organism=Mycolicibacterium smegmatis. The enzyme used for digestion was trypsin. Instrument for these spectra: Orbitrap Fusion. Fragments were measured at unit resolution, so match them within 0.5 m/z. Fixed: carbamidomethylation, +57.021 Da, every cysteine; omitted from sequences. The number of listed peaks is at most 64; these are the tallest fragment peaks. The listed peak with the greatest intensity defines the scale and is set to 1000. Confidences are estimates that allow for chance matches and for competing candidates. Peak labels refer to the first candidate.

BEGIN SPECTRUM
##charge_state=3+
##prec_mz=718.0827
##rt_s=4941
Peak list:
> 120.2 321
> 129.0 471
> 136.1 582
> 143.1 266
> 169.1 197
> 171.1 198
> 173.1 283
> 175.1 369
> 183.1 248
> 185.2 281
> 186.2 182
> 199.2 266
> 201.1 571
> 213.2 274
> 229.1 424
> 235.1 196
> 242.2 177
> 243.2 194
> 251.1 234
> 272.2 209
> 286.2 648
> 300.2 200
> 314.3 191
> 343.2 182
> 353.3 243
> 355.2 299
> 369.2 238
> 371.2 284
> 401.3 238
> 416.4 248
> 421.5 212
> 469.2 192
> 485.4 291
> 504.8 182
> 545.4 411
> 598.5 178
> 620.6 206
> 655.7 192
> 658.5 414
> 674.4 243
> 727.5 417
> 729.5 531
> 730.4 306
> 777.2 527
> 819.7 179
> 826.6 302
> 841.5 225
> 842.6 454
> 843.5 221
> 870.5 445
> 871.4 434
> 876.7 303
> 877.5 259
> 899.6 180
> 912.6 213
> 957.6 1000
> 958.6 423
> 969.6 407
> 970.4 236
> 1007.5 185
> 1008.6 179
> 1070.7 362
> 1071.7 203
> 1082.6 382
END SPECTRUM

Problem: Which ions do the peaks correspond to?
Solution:
175.1	y1 +R
416.4	y3 +IK
545.4	y4 +E
658.5	y5 +L
729.5	y6 +A
842.6	y7 +I
957.6	y8 +D
1070.7	y9 +I
899.6	y16²⁺
242.2	b2 +KL
469.2	b5 +IGG
235.1	b5²⁺
841.5	b8 +QED
421.5	b8²⁺
969.6	b9 +Q
485.4	b9²⁺
1082.6	b10 +L
598.5	b11²⁺ +I
730.4	y6 13C
843.5	y7 13C
958.6	y8 13C
970.4	b9 13C
1071.7	y9 13C

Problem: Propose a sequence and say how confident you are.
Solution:
1. KLIGGQEDQLIDIALEIKR (firm)

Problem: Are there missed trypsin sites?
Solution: The missed-cleavage count is 2, with no cut after K1 and K18.

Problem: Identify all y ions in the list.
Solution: y1, y3, y4, y5, y6, y7, y8, y9 and y16.

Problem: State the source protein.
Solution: 4-hydroxy-2-oxovalerate aldolase 2 (bphI-2, A0R4S6), residues 323 to 341.

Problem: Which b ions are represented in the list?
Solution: b2, b5, b8, b9, b10 and b11.